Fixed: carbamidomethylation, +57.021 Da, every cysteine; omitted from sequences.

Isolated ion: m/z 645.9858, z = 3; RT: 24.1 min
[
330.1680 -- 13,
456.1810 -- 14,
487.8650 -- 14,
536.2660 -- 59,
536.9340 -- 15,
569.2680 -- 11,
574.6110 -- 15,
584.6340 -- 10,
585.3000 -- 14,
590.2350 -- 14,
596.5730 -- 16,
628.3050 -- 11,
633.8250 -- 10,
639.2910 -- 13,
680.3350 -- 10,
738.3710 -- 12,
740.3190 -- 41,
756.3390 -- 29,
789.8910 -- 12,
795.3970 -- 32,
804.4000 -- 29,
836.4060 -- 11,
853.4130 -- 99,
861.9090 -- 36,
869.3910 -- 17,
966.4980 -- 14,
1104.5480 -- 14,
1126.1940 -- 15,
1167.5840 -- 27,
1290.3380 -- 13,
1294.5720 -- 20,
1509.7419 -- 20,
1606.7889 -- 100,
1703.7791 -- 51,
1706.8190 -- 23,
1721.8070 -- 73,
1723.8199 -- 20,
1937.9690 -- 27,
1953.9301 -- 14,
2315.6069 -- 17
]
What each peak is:
b3	330.1680
y15^3+	536.2660
y16^3+	574.6110
y12^2+	633.8250
y15-NH3^2+	795.3970
y8-NH3	836.4060
y8	853.4130
y9	966.4980
y11	1167.5840
y14	1509.7419
y15	1606.7889
y16-H2O	1703.7791
y16	1721.8070
Possible peptides:
- TIDPNEVNSLPHNEAGTK	probable
Calculated mass: 1934.9334 Da | Precursor mass error: +1.1 ppm | Backbone bonds with an ion: 7 of 17 | From protein: Ribonucleoside-diphosphate reductase, alpha chain (Fjoh_4065, A5FCJ4) | Location: 3-20 | Taxon: Flavobacterium johnsoniae

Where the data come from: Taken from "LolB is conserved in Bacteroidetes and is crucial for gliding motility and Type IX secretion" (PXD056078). The sample material stems from Flavobacterium johnsoniae. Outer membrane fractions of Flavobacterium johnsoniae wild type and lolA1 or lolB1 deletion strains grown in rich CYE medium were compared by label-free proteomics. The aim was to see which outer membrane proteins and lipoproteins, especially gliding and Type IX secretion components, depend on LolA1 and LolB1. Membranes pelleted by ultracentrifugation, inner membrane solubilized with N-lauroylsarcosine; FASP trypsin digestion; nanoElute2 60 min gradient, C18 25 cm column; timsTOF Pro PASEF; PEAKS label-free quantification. For digestion, trypsin was used. Note that the instrument was timsTOF Pro.